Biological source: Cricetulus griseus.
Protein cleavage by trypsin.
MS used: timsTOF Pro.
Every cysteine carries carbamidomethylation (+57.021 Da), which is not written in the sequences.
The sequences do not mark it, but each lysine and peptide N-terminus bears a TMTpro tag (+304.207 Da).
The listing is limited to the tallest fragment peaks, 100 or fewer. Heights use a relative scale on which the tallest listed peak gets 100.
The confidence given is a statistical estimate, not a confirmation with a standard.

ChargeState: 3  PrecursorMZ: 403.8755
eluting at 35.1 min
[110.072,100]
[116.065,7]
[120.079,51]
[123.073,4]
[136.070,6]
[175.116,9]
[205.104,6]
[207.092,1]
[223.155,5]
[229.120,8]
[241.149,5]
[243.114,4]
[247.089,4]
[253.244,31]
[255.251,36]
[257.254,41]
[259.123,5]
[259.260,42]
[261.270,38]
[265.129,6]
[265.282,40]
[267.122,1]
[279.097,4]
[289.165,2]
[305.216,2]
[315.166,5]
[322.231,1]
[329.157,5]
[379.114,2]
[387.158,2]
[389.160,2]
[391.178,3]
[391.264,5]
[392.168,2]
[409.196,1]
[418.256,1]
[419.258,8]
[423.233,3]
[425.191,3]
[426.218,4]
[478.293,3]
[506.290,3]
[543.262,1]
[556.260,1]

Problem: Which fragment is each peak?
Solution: 110.07 (Imm-H), 120.08 (Imm-F), 175.12 (y1+), 205.10 (y3-NH3++), 289.17 (y2+), 305.22 (intact tag), 391.26 (a1+), 409.20 (y3-NH3+), 419.26 (b1+), 426.22 (y3+), 478.29 (a2+), 506.29 (b2+), 556.26 (y4-NH3+)

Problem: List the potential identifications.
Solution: NSMFHNR (prob. 0.95)

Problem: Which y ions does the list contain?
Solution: y1, y2 and y3.